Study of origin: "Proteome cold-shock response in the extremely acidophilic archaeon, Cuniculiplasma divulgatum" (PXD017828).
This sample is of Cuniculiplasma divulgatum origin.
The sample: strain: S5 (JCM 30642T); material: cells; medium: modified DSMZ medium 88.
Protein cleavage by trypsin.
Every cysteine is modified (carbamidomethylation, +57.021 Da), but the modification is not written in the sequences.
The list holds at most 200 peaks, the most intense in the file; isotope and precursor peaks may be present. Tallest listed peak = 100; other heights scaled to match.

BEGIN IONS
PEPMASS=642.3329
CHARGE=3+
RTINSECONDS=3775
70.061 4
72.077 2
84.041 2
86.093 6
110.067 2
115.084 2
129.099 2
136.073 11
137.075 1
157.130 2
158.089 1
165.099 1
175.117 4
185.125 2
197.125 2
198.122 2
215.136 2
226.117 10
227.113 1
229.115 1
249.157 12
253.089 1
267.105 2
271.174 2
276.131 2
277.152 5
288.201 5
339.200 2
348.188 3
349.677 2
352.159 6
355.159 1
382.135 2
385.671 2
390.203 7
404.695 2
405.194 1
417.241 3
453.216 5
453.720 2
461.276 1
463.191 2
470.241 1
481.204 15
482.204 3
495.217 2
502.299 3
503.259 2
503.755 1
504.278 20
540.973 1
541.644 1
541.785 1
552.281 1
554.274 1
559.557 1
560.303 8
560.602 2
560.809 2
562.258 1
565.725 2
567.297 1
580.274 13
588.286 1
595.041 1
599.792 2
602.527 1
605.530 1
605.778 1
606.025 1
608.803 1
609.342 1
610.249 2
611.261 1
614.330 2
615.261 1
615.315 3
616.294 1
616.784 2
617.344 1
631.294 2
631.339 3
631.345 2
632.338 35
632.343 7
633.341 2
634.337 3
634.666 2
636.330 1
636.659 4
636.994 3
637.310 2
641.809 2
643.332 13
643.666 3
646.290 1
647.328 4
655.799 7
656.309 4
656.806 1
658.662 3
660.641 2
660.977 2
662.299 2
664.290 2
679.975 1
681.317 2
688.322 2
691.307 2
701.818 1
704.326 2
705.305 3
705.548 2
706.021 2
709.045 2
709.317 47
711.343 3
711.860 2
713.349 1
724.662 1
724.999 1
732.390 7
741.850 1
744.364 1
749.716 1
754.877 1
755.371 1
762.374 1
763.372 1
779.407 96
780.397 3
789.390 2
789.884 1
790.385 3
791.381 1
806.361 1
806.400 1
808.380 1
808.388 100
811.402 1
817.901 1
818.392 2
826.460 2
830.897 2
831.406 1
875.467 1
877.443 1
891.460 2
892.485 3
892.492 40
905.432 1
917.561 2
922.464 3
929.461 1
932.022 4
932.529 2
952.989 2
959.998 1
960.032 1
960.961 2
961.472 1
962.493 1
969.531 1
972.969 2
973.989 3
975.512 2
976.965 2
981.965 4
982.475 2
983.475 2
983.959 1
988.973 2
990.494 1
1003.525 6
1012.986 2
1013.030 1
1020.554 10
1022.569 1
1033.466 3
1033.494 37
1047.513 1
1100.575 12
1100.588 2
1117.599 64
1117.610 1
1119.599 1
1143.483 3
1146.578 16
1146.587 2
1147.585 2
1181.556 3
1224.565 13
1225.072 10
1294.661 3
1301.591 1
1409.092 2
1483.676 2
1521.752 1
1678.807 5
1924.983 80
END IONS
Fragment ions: 175.12 -> y1, 198.12 -> PQ-CO internal, 226.12 -> PQ internal, 271.17 -> y2-NH3, 288.20 -> y2, 339.20 -> PQI internal, 352.16 -> b3, 355.16 -> b6++, 382.14 -> DHE internal, 390.20 -> y6++, 404.70 -> b7++, 405.19 -> b7++ 13C, 417.24 -> y3, 453.22 -> b8++, 453.72 -> b8++ 13C, 463.19 -> b4-H2O, 481.20 -> b4, 482.20 -> b4 13C, 495.22 -> HEVE internal, 504.28 -> y4, 552.28 -> a5, 562.26 -> b5-H2O, 580.27 -> b5, 614.33 -> y5-H2O, 615.32 -> y5-NH3, 632.34 -> y5, 633.34 -> y5 13C, 636.33 -> precursor-H2O+++, 636.66 -> precursor-NH3+++, 636.99 -> precursor-NH3+++ 13C, 647.33 -> b11++, 681.32 -> a6, 691.31 -> b6-H2O, 709.32 -> b6, 754.88 -> b13++, 762.37 -> y6-NH3, 763.37 -> y6-NH3 13C, 779.41 -> y6, 790.39 -> b7-H2O, 791.38 -> b7-H2O 13C, 808.39 -> b7, 875.47 -> y7-NH3, 877.44 -> a8, 892.49 -> y7, 905.43 -> b8, 1003.53 -> y8-NH3, 1020.55 -> y8, 1033.49 -> b9, 1100.58 -> y9-NH3, 1117.60 -> y9, 1146.58 -> b10, 1147.59 -> b10 13C, 1924.98 -> precursor
What it could be:
- VDHEVEVPQIFQSELR (confidence 0.99)
Theoretical neutral mass: 1923.9690 Da | Observed mass: 1923.977 Da